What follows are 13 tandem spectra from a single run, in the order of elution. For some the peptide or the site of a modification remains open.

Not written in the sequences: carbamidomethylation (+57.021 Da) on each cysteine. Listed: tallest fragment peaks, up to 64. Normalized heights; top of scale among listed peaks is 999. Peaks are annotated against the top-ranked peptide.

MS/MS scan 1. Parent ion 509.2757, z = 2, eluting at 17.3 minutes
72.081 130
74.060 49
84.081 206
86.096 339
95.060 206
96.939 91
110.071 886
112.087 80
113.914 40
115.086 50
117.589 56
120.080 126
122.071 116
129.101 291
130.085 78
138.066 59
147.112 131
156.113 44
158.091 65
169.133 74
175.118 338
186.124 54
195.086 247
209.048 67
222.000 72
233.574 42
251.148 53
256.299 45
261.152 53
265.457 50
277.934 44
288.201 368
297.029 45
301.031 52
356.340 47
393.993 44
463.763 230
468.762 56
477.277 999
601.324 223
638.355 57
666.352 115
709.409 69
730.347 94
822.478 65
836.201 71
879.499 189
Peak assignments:
L/I immonium: 86.096
R-NH3 immonium: 112.087
y1-NH3+: 158.091
y1+: 175.118
y2+: 288.201
precursor-CH4SO++: 477.277
b5+: 601.324
b6+: 730.347
Top hit: M[+15.9949]LRPSELR
Chance of being right: 90%
Modifications: oxidation on M1; From protein: Putative helicase (NITMOv2_3787, A0A0K2GGT4); Organism: Nitrospira moscoviensis; Observed mass: 1016.537 Da

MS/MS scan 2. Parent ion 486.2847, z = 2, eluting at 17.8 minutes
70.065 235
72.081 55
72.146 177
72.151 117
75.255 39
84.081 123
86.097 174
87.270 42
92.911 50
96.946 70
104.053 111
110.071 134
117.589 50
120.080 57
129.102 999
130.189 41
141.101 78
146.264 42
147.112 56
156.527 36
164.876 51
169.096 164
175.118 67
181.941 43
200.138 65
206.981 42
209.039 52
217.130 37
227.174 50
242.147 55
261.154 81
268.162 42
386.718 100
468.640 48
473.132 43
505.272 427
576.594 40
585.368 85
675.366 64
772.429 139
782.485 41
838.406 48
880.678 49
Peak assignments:
P immonium: 70.065
V immonium: 72.081
K-NH3 immonium: 84.081
F immonium: 120.080
y1-H2O+: 129.102
y1+: 147.112
b2+: 200.138
y3+: 261.154
int(PAV): 268.162
y8++: 386.718
y5+: 505.272
y8+: 772.429
Top hit: AKPAVPFGGK
Chance of being right: 90%
Modifications: none; From protein: Glucose-1-phosphate adenylyltransferase (glgC1, A0A0K2GD78); Organism: Nitrospira moscoviensis; Observed mass: 970.555 Da

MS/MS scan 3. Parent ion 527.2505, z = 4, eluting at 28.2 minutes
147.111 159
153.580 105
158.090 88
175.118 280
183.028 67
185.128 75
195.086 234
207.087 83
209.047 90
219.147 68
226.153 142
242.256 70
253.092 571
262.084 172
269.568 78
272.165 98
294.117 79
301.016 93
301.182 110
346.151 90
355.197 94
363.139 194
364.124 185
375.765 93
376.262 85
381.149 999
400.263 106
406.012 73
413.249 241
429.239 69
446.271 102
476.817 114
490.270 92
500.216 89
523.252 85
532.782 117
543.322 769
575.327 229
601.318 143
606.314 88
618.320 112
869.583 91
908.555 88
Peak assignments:
y1-NH3+: 158.090
y1+: 175.118
a2+: 262.084
y5++: 272.165
y8++: 413.249
y4-NH3+: 429.239
y4+: 446.271
y5+: 543.322
y11++: 601.318
y17+++: 606.314
Top hit: CEGHQGHVFNDGPKPTGLR
Chance of being right: 90%
Modifications: only the fixed ones; From protein: peptide-methionine (R)-S-oxide reductase (msrB, A0A0K2GDQ0); Organism: Nitrospira moscoviensis; Observed mass: 2104.973 Da

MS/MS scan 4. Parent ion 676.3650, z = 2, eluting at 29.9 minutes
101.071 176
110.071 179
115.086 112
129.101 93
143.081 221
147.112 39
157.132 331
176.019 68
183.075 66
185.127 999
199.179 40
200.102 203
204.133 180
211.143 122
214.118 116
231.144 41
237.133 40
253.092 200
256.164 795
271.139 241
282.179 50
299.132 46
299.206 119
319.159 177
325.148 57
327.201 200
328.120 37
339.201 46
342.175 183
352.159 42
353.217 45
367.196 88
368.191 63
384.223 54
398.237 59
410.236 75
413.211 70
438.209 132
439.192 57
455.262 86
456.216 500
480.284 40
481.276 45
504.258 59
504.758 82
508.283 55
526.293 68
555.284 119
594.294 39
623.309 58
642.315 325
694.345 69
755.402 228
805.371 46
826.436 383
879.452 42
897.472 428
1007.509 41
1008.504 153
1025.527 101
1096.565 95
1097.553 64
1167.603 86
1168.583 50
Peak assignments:
Q immonium: 101.071
H immonium: 110.071
int(AA-CO): 115.086
y1-H2O+: 129.101
int(AA): 143.081
y1+: 147.112
a2+: 157.132
b2+: 185.127
int(AQ): 200.102
y2+: 204.133
int(AAA): 214.118
int(VH): 237.133
int(HD): 253.092
b3+: 256.164
int(AAQ): 271.139
a4+: 299.206
y3+: 319.159
b4+: 327.201
int(AAAQ): 342.175
int(VHD): 352.159
int(QAAL): 384.223
y4-H2O+: 438.209
y4-NH3+: 439.192
b5+: 455.262
y4+: 456.216
y10-H2O++: 504.258
y10-NH3++: 504.758
b6-H2O+: 508.283
b6+: 526.293
y5+: 555.284
y6+: 642.315
y7+: 755.402
y8+: 826.436
y9+: 897.472
y10-NH3+: 1008.504
y10+: 1025.527
y11+: 1096.565
y12+: 1167.603
Top hit: LAAAQAALSVHDGK
Chance of being right: 99%
Modifications: none; From protein: Pyruvate, phosphate dikinase (ppdK, A0A0K2GF53); Organism: Nitrospira moscoviensis; Observed mass: 1350.715 Da

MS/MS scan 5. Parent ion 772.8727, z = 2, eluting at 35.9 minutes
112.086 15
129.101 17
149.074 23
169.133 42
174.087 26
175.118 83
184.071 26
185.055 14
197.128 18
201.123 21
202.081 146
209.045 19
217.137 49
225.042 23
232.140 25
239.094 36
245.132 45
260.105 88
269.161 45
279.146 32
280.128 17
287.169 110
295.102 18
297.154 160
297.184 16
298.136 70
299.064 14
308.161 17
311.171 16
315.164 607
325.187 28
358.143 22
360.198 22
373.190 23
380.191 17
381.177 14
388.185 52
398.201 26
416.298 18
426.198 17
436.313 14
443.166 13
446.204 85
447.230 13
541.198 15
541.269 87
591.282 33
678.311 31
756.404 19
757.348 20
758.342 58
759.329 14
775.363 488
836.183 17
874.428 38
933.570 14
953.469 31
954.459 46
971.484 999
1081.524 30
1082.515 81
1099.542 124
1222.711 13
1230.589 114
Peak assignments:
R-NH3 immonium: 112.086
int(PV-CO): 169.133
a2+: 174.087
y1+: 175.118
b2-H2O+: 184.071
b2-NH3+: 185.055
int(PV): 197.128
int(SL): 201.123
b2+: 202.081
int(LM-CO): 217.137
y2+: 232.140
int(LM): 245.132
int(MQ): 260.105
a3+: 287.169
b3-H2O+: 297.154
b3-NH3+: 298.136
b3+: 315.164
int(QPV): 325.187
y3+: 360.198
int(LMQ): 373.190
y8++: 388.185
b4+: 446.204
y4+: 447.230
y11-H2O++: 541.269
y6+: 591.282
y7+: 678.311
y8-H2O+: 757.348
y8-NH3+: 758.342
y8+: 775.363
y9+: 874.428
y10-H2O+: 953.469
b9+: 954.459
y10+: 971.484
y11-H2O+: 1081.524
y11-NH3+: 1082.515
y11+: 1099.542
y12+: 1230.589
Top hit: NSLMQPVPSGSSQGR
Chance of being right: 99%
Modifications: none; From protein: Uncharacterized protein (NITMOv2_1370, A0A0K2GB31); Organism: Nitrospira moscoviensis; Observed mass: 1543.731 Da

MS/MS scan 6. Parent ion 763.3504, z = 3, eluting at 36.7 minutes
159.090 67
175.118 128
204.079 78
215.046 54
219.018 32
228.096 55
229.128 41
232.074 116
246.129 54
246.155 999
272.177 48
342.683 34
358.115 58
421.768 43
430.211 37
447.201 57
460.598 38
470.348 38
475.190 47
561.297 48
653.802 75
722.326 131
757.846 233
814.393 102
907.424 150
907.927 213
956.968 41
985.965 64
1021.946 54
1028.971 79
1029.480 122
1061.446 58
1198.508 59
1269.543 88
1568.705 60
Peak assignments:
W immonium: 159.090
y1+: 175.118
a2+: 204.079
y2-NH3+: 229.128
b2+: 232.074
y2+: 246.155
b4-H2O+: 358.115
a5+: 447.201
b5+: 475.190
y5+: 561.297
y13++: 653.802
y14++: 722.326
y15++: 757.846
y16++: 814.393
y17++: 907.424
y17++ M+1: 907.927
y18++: 956.968
b20++: 1021.946
y20++: 1028.971
y20++ M+1: 1029.480
Top hit: ACSGVWIAHGSGSADRDTVDAR
Chance of being right: 90%
Modifications: only the fixed ones; From protein: Alpha,alpha-trehalose-phosphate synthase (UDP-forming) (NITMOv2_2494, A0A0K2GE99); Organism: Nitrospira moscoviensis; Observed mass: 2287.029 Da

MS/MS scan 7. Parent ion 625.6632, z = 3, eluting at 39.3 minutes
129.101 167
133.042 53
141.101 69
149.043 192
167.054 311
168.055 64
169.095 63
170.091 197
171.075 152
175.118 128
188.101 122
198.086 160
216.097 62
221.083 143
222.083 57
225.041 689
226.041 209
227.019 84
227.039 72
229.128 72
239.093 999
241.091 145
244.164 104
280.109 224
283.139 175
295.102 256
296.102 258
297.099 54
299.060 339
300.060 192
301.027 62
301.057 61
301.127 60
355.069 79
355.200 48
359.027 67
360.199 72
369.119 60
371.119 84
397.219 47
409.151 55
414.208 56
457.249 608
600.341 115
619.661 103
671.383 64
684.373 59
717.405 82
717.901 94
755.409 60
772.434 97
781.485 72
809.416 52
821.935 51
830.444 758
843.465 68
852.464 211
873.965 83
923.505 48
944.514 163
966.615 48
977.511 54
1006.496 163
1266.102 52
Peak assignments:
y1+: 175.118
a2+: 188.101
b2-H2O+: 198.086
b2+: 216.097
y5++: 229.128
int(PAN): 283.139
y4+: 360.199
y5+: 457.249
precursor-H2O+++: 619.661
y7+: 684.373
y15++: 717.405
y15++ M+1: 717.901
y8+: 755.409
y17-NH3++: 821.935
y17++: 830.444
y9+: 852.464
y18++: 873.965
y10+: 923.505
b10-NH3+: 1006.496
Top hit: QSPESRPGIAPANLPGAGR
Chance of being right: 99%
Modifications: none; From protein: LysM domain-containing protein (NITMOv2_3366, A0A0K2GFM2); Organism: Nitrospira moscoviensis; Observed mass: 1873.968 Da
Probably co-isolated: CFTATAGPGTLR, 2+, precursor 626.31. Ions: b3+ 409.151, y6+ 600.341, y7+ 671.383, y9+ 843.465, y10+ 944.514

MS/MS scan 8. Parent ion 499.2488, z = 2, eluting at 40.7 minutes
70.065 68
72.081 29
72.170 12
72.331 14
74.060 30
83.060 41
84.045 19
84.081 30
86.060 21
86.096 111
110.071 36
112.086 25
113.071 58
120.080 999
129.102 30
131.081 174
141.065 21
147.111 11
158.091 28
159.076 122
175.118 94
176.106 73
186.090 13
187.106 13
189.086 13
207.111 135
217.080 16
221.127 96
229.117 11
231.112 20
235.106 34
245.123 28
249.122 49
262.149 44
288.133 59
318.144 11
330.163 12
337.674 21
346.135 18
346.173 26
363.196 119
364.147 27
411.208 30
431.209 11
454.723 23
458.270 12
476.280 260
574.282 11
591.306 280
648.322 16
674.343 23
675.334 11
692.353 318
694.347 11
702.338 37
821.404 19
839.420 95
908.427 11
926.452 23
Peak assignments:
T immonium: 74.060
L/I immonium: 86.096
R-NH3 immonium: 112.086
F immonium: 120.080
a2+: 131.081
b2-H2O+: 141.065
y1-NH3+: 158.091
b2+: 159.076
y1+: 175.118
int(TS): 189.086
int(SF-CO): 207.111
int(TD): 217.080
int(FT-CO): 221.127
int(DL): 229.117
int(FT-H2O): 231.112
int(SF): 235.106
y2-NH3+: 245.123
int(FT): 249.122
y2+: 262.149
b3-H2O+: 288.133
int(TDL): 330.163
y6-H2O++: 337.674
int(FTD-H2O): 346.135
y3-NH3+: 346.173
y3+: 363.196
int(FTD): 364.147
y7-H2O++: 411.208
int(TDLT): 431.209
y8-H2O++: 454.723
y4-H2O+: 458.270
y4+: 476.280
y5-NH3+: 574.282
y5+: 591.306
y6-H2O+: 674.343
y6+: 692.353
y7-H2O+: 821.404
y7+: 839.420
y8+: 926.452
Top hit: ASFTDLTSR
Chance of being right: 99%
Modifications: none; From protein: Putative CRISPR-associated protein Cas8a1/Csx13 (NITMOv2_1505, A0A0K2GAE4); Organism: Nitrospira moscoviensis; Observed mass: 996.483 Da

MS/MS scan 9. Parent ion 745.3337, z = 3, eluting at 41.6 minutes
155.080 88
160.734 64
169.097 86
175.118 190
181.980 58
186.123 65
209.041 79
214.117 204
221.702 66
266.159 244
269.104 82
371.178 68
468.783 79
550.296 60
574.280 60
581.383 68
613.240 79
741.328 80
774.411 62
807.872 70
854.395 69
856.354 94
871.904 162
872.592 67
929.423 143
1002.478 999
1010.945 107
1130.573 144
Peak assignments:
y1+: 175.118
a3+: 186.123
b3+: 214.117
int(HK): 266.159
int(MH): 269.104
y4+: 550.296
y13++: 807.872
y15++: 871.904
y16++: 929.423
y8+: 1002.478
y17++: 1010.945
y9+: 1130.573
Top hit: GGVYDGATDMHKPMSHEFVR
Chance of being right: 90%
Modifications: none; From protein: Putative NiFe hydrogenase large subunit (NITMOv2_1640, A0A088NAA0); Organism: Nitrospira moscoviensis; Observed mass: 2232.979 Da

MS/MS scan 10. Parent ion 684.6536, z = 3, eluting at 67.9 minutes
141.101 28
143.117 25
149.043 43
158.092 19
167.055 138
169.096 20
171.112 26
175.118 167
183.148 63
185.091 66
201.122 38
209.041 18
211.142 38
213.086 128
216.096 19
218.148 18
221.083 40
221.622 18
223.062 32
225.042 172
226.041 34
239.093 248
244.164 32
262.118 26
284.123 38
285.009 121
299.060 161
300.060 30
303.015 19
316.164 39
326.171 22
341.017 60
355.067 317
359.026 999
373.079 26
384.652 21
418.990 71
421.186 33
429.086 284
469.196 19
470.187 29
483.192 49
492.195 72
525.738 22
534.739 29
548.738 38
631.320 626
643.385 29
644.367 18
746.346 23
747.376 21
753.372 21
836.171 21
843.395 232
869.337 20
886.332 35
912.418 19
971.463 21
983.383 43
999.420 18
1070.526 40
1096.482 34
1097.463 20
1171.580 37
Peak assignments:
y1-NH3+: 158.092
y1+: 175.118
a2+: 183.148
b2+: 211.142
int(PDA): 284.123
y5++: 316.164
b3+: 326.171
y3+: 421.186
b10++: 548.738
y5+: 631.320
y6+: 746.346
y7+: 843.395
y9+: 1070.526
b10+: 1096.482
y10+: 1171.580
Top hit: LPDATMDHTNIPDPIMDR
Chance of being right: 99%
Modifications: none; From protein: Serine acetyltransferase (cysE, A0A0K2GG70); Organism: Nitrospira moscoviensis; Observed mass: 2050.939 Da

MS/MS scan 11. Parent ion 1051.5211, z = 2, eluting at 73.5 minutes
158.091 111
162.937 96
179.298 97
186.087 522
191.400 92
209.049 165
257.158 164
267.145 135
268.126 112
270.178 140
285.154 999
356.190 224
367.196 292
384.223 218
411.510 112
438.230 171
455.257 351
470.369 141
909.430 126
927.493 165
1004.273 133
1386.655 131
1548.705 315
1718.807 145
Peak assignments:
a2+: 158.091
b2+: 186.087
a3+: 257.158
b3-H2O+: 267.145
b3-NH3+: 268.126
int(AVV): 270.178
b3+: 285.154
y3+: 367.196
b4+: 384.223
b5-NH3+: 438.230
b5+: 455.257
y16++: 909.430
y8+: 927.493
y13+: 1548.705
y15+: 1718.807
Top hit: NAVVAVYDVEDKGFIDGYK
Chance of being right: 90%
Modifications: none; From protein: Rhamnogalacturonan lyase domain-containing protein (NITMOv2_3655, A0A0K2GHF5); Organism: Nitrospira moscoviensis; Observed mass: 2101.028 Da

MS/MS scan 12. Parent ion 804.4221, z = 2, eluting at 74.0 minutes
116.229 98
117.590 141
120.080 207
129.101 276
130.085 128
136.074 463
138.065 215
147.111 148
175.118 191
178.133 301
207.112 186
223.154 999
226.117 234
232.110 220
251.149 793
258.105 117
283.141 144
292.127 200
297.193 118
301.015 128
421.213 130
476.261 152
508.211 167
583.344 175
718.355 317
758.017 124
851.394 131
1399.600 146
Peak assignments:
y1-H2O+: 129.101
y1-NH3+: 130.085
y1+: 147.111
a2+: 223.154
b2+: 251.149
b4+: 476.261
Top hit: HLPQLAADELELMK
Chance of being right: 60%
Next best: none of these (prob. 40%)
Observed mass: 1606.830 Da

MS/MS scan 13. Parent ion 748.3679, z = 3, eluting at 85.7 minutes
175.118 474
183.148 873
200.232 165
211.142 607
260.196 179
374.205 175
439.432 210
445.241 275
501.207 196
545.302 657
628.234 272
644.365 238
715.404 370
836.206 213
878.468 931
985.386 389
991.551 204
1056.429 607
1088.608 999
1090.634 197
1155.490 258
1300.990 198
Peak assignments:
y1+: 175.118
int(PL-CO): 183.148
int(PL): 211.142
int(PLY): 374.205
int(PLYA): 445.241
y5+: 545.302
b5+: 628.234
y6+: 644.365
y7+: 715.404
y8+: 878.468
b8+: 985.386
y9+: 991.551
b9+: 1056.429
y10+: 1088.608
b10+: 1155.490
Top hit: MTHEELEDAVPLYAVGALER
Chance of being right: 99%
Modifications: none; From protein: Regulator of SigK (NITMOv2_2458, A0A0K2GD38); Organism: Nitrospira moscoviensis; Observed mass: 2242.082 Da

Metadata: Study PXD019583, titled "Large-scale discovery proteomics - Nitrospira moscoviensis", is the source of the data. The sample was taken from Nitrospira moscoviensis. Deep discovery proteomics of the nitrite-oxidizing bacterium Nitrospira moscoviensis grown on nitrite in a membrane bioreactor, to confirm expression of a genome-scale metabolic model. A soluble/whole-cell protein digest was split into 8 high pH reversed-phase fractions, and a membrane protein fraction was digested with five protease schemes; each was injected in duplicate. Sample details: run type: fraction series; strain: M-1; genome: NZ_CP011801.1; material: cells; medium: NOB mineral salts medium with nitrite; setting: membrane bioreactor, steady state; extract: soluble protein fraction, high pH reversed-phase fractionated; fraction: high pH fraction 4. Peptides were produced with trypsin as the protease. The experiment used Q Exactive as its mass spectrometer.